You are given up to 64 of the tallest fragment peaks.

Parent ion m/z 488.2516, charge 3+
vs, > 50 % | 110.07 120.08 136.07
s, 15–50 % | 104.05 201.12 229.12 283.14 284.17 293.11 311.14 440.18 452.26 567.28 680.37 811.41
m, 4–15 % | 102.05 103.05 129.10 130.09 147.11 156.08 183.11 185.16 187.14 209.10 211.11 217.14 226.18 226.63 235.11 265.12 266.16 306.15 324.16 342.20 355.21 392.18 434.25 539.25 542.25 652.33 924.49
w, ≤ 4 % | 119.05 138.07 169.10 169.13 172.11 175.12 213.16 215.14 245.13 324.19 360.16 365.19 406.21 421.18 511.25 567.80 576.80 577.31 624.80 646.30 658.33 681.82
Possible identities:
  FYEVIMIDPAHK (almost certain)
Elemental formula: C69H103N15O18S; Calculated mass: 1461.7326 Da; Mass error: +0.2 ppm; Intensity explained: 88%; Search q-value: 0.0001; Precursor neutral mass: 1461.733 Da
Peak identities: 147.11 y_1, 284.17 y_2, 355.21 y_3, 452.26 y_4, 226.63 y_4^2, 567.28 y_5, 680.37 y_6, 811.41 y_7, 406.21 y_7^2, 924.49 y_8, 576.80 y_10^2, 658.33 y_11^2, 311.14 b_2, 440.18 b_3, 539.25 b_4, 652.33 b_5, 129.10 y_1-H2O, 130.09 y_1-NH3, 266.16 y_2-H2O, 434.25 y_4-H2O, 567.80 y_10-H2O^2, 283.14 a_2, 511.25 a_4, 169.10 internal PA, 185.16 internal VI-CO, 201.12 internal EV-CO, 209.10 internal AH, 211.11 internal EV-H2O, 213.16 internal VI, 217.14 internal IM-CO, 229.12 internal EV, 245.13 internal IM, 265.12 internal YE-CO, 293.11 internal YE, 306.15 internal PAH, 324.19 internal EVI-H2O, 342.20 internal EVI, 360.16 internal MID, 392.18 internal YEV, 421.18 internal DPAH, 102.05 imm(E), 104.05 imm(M), 110.07 imm(H), 120.08 imm(F), 136.07 imm(Y), 577.31 y_10^2 isotope

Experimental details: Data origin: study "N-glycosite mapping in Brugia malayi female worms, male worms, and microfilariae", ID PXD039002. Species of origin: Brugia malayi. Sample conditions: material: whole worms; time: adult male; treatment: PNGase F deglycosylation in 18O water; extract: total tryptic peptides (no enrichment). The digesting enzyme was trypsin. Instrument for these spectra: Q Exactive.